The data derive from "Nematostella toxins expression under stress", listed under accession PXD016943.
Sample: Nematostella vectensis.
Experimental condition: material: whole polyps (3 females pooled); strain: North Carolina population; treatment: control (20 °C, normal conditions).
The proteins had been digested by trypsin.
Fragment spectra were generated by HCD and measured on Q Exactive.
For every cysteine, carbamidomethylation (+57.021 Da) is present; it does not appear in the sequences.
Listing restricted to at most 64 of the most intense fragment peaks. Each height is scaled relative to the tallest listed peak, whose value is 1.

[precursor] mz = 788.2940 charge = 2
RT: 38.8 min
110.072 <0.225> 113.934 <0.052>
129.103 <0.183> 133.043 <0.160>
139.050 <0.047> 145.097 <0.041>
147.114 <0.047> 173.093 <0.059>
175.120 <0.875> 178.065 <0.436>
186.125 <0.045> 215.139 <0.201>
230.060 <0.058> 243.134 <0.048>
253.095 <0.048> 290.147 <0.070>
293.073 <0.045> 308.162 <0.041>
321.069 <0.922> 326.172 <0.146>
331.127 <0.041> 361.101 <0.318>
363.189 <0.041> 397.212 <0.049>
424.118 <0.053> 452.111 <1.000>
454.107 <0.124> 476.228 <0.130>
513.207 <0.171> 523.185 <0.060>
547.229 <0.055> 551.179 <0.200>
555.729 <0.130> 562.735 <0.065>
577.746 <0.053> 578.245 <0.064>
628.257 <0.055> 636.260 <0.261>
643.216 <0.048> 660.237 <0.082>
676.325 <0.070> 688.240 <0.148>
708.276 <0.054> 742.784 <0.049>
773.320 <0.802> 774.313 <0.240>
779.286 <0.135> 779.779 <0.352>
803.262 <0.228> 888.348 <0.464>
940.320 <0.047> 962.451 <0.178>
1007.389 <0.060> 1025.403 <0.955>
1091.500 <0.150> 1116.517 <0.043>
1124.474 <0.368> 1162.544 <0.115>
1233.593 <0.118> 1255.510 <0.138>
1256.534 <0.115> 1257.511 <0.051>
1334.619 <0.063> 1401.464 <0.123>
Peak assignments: 175.120 is y1; 290.147 is y2; 476.228 is y3; 636.260 is y4; 773.320 is y5; 888.348 is y6; 1025.403 is y7; 513.207 is y7 2+; 1124.474 is y8; 562.735 is y8 2+; 1255.510 is y9; 628.257 is y9 2+; 708.276 is y10 2+; 321.069 is b2; 452.111 is b3; 551.179 is b4; 688.240 is b5; 803.262 is b6; 940.320 is b7; 1401.464 is b10; 1007.389 is y7-H2O; 133.043 is a1; 293.073 is a2; 424.118 is a3; 523.185 is a4; 779.286 is precursor-H2O 2+; 779.779 is precursor-NH3 2+; 253.095 is int(HD); 110.072 is Imm-H
Proposed peptide: CCMVHDHCWDR (confidence 99%)
Mods: only the fixed ones
Calculated monoisotopic mass: 1574.5635 Da
Precursor mass error: +6.3 ppm
Cleavages seen: 10 of 10
Source protein: Phospholipase A2-like central domain-containing protein (NEMVEDRAFT_v1g29089, A7RYD8)
Species: Nematostella vectensis
Residues whose order the peaks leave open: none